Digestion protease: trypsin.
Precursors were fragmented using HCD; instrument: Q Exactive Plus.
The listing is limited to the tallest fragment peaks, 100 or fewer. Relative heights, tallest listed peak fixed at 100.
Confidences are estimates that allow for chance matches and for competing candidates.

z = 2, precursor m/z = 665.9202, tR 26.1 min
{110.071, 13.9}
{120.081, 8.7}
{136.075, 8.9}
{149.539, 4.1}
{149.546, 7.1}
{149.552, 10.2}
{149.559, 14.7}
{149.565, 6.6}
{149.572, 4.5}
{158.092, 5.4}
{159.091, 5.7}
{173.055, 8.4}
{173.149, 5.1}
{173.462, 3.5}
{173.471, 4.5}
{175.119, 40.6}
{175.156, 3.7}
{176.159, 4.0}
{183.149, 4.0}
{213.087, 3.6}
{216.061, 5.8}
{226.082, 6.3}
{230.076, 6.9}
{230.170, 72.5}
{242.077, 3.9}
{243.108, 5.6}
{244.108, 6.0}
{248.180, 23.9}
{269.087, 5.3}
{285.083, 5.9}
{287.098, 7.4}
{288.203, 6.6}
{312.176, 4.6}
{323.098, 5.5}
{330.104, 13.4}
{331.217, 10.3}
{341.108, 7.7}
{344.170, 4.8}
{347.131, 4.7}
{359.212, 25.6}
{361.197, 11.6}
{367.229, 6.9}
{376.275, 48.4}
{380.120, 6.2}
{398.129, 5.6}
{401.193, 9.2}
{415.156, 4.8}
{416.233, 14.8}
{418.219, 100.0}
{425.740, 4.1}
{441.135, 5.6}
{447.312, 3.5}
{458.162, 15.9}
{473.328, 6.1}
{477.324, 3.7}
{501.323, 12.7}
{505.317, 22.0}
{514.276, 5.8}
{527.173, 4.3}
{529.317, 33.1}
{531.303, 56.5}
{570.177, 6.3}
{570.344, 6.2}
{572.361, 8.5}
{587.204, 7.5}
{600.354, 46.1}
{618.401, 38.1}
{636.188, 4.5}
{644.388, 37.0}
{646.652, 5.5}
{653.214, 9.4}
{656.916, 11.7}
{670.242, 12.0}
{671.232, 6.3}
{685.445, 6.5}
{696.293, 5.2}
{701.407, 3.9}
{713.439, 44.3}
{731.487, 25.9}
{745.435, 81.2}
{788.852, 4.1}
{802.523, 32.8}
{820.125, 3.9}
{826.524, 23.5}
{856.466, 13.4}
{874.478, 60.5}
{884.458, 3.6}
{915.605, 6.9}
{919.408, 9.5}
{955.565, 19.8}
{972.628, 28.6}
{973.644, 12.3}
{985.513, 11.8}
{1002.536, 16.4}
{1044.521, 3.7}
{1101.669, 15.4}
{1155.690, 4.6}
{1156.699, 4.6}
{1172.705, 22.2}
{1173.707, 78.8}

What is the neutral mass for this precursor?
In daltons, 1329.826, from (m/z − 1.00728) × 2.

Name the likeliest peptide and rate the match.
(tmt)-EGLAILEK(tmt), confident

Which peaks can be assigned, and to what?
tag ion	230.170
a1	331.217
b1	359.212
y1	376.275
b2	416.233
a3	501.323
y2	505.317
b3	529.317
a4	572.361
b4	600.354
y3	618.401
p-H2O++	656.916
a5	685.445
b5	713.439
y4	731.487
y5	802.523
b6	826.524
y6	915.605
b7	955.565
y7	972.628

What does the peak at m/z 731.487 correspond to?
The identity of the m/z 731.487 peak is y4: the last 4 residues (ILEK), charge 1+.

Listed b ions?
b1, b2, b3, b4, b5, b6 and b7.

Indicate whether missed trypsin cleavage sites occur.
Missed sites: 0.

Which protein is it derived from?
Zn(2)-C6 fungal-type domain-containing protein (CTHT_0055390, G0SC00, Chaetomium thermophilum), residues 615 to 622.